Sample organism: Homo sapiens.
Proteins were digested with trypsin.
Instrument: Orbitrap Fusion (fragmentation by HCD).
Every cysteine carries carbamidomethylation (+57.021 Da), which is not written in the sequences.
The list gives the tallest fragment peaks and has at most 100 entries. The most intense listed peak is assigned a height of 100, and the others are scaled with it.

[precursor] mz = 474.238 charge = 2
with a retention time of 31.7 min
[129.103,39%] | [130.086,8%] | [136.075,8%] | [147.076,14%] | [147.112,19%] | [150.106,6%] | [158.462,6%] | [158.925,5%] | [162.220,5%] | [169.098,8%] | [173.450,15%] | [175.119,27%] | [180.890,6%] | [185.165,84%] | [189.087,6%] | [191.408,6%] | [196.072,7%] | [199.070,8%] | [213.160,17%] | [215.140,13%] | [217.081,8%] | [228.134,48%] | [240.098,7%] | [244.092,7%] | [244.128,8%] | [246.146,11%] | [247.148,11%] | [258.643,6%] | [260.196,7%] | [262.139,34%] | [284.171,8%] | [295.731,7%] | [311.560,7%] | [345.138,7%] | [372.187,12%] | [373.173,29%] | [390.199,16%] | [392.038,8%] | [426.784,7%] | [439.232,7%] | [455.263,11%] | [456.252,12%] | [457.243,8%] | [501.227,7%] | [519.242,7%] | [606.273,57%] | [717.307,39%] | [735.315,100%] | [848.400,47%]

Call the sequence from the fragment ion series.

Given a precursor m/z of 474.238 and a charge of 2+, the neutral mass equals 946.461 Da.

y series, C-terminal residue first, counted from water plus a proton (19.018):
y1 147.112: +128.094 = K
y2 262.139: +115.027 = D
y3 390.199: +128.060 = Q
y4 519.242: +129.043 = E
y5 606.273: +87.031 = S
y6 735.315: +129.042 = E
y7 848.400: +113.085 = L/I
MH+ exceeds the last y ion by 99.07, corresponding to V

The match is VLESEQDK (calculated mass 946.461 Da). The mass differences alone cannot distinguish L from I.

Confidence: near certain
Annotated peaks:
- 147.11: y(1)
- 262.14: y(2)
- 390.20: y(3)
- 519.24: y(4)
- 606.27: y(5)
- 735.32: y(6)
- 848.40: y(7)
- 213.16: b(2)
- 129.10: y(1)-H2O
- 130.09: y(1)-NH3
- 244.13: y(2)-H2O
- 372.19: y(3)-H2O
- 373.17: y(3)-NH3
- 501.23: y(4)-H2O
- 717.31: y(6)-H2O
- 185.17: a(2)
- 189.09: int(ES-CO)
- 199.07: int(ES-H2O)
- 217.08: int(ES)
- 244.09: int(QD)
- 345.14: int(SEQ)